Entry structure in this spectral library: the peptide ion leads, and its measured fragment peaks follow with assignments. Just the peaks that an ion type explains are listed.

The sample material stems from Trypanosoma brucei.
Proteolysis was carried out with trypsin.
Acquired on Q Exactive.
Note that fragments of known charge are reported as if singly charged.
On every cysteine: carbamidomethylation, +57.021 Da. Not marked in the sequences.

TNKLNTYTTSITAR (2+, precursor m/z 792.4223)
136.076	14	immonium Y
158.092	3	y1-NH3
175.119	22	y1
216.098	17	b2
326.184	3	b3-H2O
327.167	12	b3-NH3
344.195	10	b3
439.267	16	b4-H2O
440.252	7	b4-NH3
457.278	25	b4
571.318	6	b5
648.372	5	y6
749.419	26	y7
912.482	31	y8
1013.527	39	y9
1127.570	100	y10
1223.629	6	y11-NH3
1240.651	54	y11
1350.734	5	y12-H2O
1368.752	29	y12
Confidence in the match: 99%

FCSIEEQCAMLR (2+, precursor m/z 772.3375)
102.055	16	immonium E
120.081	77	immonium F
133.043	7	immonium C(cam)
175.119	32	y1
248.069	7	int CS
280.111	5	a2
288.204	3	y2
308.107	45	b2
377.128	30	b3-H2O
395.139	12	b3
419.241	3	y3
490.210	4	b4-H2O
490.277	5	y4
650.310	19	y5
778.374	35	y6
907.414	50	y7
1019.439	3	y8-NH3
1036.458	100	y8
1149.537	17	y9
1236.571	100	y10
Confidence in the match: 99%

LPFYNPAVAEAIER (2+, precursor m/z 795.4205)
102.056	7	immonium E
120.081	28	immonium F
136.076	20	immonium Y
157.134	4	int AI-CO
169.098	3	int PA
171.113	4	int AV
175.120	19	y1
183.150	12	a2
185.129	3	int AI
211.145	17	b2
217.134	15	int PF-CO
242.150	7	int AVA
245.129	17	int PF
358.214	12	b3
408.193	15	int PFY
468.246	4	int PAVAE
488.285	7	y4
521.276	3	b4
522.236	14	int PFYN
607.322	5	a5
635.321	10	b5
688.365	14	y6
738.876	6	y13++
787.434	8	y7
858.474	7	y8
955.523	100	y9
1069.567	34	y10
1232.629	26	y11
1379.695	17	y12
Confidence in the match: 99%

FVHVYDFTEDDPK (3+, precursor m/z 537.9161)
102.056	9	immonium E
110.072	27	immonium H
120.081	76	immonium F
129.103	28	y1-H2O
130.087	11	y1-NH3
136.076	23	immonium Y
147.113	24	y1
203.103	5	int TE-CO
209.142	5	int VH-CO
219.150	8	a2
226.155	14	y2-H2O
231.096	5	int TE
237.135	11	int VH
244.166	100	y2
384.204	30	b3
474.223	9	y4
483.274	13	b4
515.225	14	int HVYD
603.262	19	y5
646.331	5	b5
704.310	21	y6
761.361	34	b6
908.431	9	b7
Confidence in the match: 99%